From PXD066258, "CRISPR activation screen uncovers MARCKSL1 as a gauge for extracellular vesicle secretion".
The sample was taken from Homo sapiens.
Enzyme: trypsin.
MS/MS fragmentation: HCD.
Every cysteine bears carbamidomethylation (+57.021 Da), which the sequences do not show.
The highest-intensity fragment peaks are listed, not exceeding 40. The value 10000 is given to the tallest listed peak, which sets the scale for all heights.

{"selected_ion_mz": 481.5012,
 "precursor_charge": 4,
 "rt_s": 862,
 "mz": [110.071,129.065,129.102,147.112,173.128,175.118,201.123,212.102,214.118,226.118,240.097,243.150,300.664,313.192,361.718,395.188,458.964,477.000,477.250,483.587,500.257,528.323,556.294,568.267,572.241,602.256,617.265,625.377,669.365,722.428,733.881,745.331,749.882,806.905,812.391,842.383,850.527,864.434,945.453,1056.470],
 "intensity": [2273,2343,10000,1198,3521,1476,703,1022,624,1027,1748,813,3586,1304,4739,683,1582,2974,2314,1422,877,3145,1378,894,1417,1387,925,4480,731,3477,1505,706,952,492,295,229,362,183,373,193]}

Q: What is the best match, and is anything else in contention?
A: QQSIEDKEDKPPPRQK
Match confidence: 0.99
Close rivals: none in contention

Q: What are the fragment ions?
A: y1 147.11 | y4 528.32 | y5 625.38 | y5²⁺ 313.19 | y6 722.43 | y6²⁺ 361.72 | y7 850.53 | y11²⁺ 669.37 | y12²⁺ 733.88 | y14³⁺ 556.29 | y1-H2O 129.10 | b2-NH3 240.10 | b5-H2O 568.27 | precursor-H2O⁴⁺ 477.00 | precursor-NH3⁴⁺ 477.25 | int. SI-CO 173.13 | int. SI 201.12

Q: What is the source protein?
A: Protein PRRC2B (PRRC2B, Q5JSZ5), residues 478 to 493.

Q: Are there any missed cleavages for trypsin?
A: The peptide has 2, after K7 and R14.